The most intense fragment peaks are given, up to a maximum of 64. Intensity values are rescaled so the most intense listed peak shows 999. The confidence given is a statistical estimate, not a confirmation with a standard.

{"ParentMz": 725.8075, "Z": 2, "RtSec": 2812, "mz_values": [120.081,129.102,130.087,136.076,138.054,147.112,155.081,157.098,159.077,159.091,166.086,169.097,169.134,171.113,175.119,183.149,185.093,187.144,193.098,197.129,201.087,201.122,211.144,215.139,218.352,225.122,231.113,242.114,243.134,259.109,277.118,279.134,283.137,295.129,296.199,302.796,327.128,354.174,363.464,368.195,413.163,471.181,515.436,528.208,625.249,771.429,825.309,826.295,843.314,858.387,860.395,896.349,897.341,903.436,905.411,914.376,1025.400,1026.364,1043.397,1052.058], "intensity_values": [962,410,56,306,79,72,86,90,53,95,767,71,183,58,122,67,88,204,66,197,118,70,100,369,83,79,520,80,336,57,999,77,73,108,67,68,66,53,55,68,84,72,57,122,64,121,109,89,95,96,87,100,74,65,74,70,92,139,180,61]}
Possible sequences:
#1 GPSGNDGGNSAEIEF (confident)
Molecular formula: C59H87N17O26; Calculated monoisotopic mass: 1449.6008 Da; Explained intensity: 57%; Bond coverage: 7 of 14; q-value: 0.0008; Cleavage: one end was not made by the enzyme
Marked peaks:
ion	m/z
immonium F	120.081
b2	155.081
int PS-CO	157.098
int SA	159.077
y1	166.086
int PS	185.093
int AE	201.087
int EI-CO	215.139
int EI-H2O	225.122
b3	242.114
int EI	243.134
y2-H2O	277.118
y2	295.129
int PSGND	471.181
b6	528.208
b10-H2O	825.309
b10-NH3	826.295
b10	843.314
b11-H2O	896.349
b11-NH3	897.341
y9-H2O	905.411
b12-H2O	1025.400
b12-NH3	1026.364
b12	1043.397

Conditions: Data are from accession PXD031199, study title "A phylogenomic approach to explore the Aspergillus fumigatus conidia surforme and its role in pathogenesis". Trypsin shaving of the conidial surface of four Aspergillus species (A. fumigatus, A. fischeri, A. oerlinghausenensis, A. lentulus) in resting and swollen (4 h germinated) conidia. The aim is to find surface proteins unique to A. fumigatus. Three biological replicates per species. Sample conditions: material: conidial surface peptides (trypsin shaving); medium: potato dextrose agar. The protein sample was treated with trypsin for digestion. MS/MS acquired on Q Exactive HF.